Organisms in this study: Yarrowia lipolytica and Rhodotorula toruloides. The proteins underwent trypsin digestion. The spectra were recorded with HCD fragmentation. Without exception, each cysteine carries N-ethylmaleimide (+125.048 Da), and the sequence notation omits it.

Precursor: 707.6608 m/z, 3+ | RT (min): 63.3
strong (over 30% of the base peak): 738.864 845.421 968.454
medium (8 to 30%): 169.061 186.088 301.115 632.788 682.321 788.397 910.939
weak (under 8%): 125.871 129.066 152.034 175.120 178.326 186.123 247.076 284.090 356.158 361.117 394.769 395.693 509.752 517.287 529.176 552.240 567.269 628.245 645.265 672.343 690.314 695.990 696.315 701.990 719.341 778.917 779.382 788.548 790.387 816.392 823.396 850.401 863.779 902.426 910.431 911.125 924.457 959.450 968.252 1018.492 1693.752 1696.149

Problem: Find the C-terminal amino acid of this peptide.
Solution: Arginine [R].

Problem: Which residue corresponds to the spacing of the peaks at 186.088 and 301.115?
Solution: Between the peaks lies a gap of 115.027, matching aspartate (D), for which the residue mass is 115.027.

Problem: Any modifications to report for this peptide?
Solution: No, nothing to report.

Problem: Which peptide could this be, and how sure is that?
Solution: GQDMNVLVMDVEGTDGRER
Estimated probability: 99%

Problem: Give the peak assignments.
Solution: b2-NH3 = 169.061; y1 = 175.120; b2 = 186.088; internal-DM = 247.076; b3-NH3 = 284.090; b3 = 301.115; internal-DMN = 361.117; y7++ = 395.693; y9++ = 509.752; y4 = 517.287; b5-NH3 = 529.176; y10++ = 567.269; b6-NH3 = 628.245; y11++ = 632.788; b6 = 645.265; y12++ = 682.321; precursor-NH3+++ = 701.990; y13++ = 738.864; y14++ = 788.397; y7 = 790.387; y15++ = 845.421; y16-NH3++ = 902.426; y16++ = 910.939; y17-H2O++ = 959.450; y17++ = 968.454; y9 = 1018.492

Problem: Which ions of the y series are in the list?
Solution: y1, y4, y7, y9, y10, y11, y12, y13, y14, y15, y16 and y17.

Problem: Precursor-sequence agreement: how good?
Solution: The computed m/z is 707.6615; the error is therefore -1.0 ppm.